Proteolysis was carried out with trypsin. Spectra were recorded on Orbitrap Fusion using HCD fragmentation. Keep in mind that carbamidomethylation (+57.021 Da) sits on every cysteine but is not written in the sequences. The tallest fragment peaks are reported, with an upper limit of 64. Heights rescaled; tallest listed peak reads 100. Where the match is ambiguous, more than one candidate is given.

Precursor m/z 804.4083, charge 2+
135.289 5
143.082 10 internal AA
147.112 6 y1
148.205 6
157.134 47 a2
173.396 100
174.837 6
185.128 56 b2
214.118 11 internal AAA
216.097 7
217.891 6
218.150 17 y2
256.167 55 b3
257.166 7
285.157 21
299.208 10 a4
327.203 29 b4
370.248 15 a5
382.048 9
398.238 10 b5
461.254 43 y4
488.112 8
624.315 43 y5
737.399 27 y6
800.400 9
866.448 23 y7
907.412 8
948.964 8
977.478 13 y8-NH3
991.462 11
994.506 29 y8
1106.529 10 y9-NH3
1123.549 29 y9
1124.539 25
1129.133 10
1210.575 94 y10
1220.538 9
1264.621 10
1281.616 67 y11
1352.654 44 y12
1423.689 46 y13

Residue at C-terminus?
That is lysine (K).

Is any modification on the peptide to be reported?
No.

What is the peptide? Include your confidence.
AIAAASEQELYGWAK - 99%

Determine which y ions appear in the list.
y1, y2, y4, y5, y6, y7, y8, y9, y10, y11, y12 and y13.

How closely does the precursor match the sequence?
That is an error of +1.8 ppm, since the calculated m/z is 804.4068.

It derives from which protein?
Pyridoxal 5'-phosphate synthase subunit PdxS (pdxS, A0A0D8FYU8), residues 175 to 189.